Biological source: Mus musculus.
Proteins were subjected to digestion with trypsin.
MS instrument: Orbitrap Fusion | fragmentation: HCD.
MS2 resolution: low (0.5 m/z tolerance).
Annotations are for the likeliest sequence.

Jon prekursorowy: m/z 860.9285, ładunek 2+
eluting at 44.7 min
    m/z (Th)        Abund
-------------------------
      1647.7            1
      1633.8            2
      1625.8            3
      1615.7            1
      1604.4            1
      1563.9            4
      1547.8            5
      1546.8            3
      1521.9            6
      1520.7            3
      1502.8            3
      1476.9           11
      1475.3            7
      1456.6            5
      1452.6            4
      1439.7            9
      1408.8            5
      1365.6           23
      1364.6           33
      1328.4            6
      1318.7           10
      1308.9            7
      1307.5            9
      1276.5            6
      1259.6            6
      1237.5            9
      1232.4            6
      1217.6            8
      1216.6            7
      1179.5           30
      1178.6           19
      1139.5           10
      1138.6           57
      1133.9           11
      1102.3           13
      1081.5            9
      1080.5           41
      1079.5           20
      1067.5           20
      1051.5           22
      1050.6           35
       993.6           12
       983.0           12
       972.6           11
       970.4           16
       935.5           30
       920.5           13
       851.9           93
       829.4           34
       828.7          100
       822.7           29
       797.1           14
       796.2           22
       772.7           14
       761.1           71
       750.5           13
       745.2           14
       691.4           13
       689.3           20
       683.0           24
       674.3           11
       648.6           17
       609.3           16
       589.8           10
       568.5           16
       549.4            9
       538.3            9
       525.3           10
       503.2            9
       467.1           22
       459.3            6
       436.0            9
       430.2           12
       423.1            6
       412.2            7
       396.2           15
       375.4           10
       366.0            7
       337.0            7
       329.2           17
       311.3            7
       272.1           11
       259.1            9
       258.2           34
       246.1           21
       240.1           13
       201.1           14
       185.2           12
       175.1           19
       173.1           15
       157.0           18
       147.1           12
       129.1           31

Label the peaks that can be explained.
ion	m/z
y1	175.1
y2	246.1
y8	935.5
y9	1050.6
y10	1178.6
y10^2+	589.8
y12	1364.6
y12^2+	683.0
y14	1520.7
y14^2+	761.1
y15	1633.8
b2	201.1
b3	258.2
b9	972.6
b15	1546.8
y8-18^2+	459.3
y14-18	1502.8
b3-18	240.1
b5-18	396.2
b6-18	525.3
a2	173.1
a4	329.2
precursor-18^2+	851.9
y9 isotope	1051.5
y12 isotope	1365.6

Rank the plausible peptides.
SLGVGEKDWTSSVEAR
Confidence: 99%
Not ruled out: none

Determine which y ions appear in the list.
y1, y2, y8, y9, y10, y12, y14 and y15.

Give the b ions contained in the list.
b2, b3, b9 and b15.

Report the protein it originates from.
182 kDa tankyrase-1-binding protein (Tnks1bp1, P58871), residues 1212 to 1227.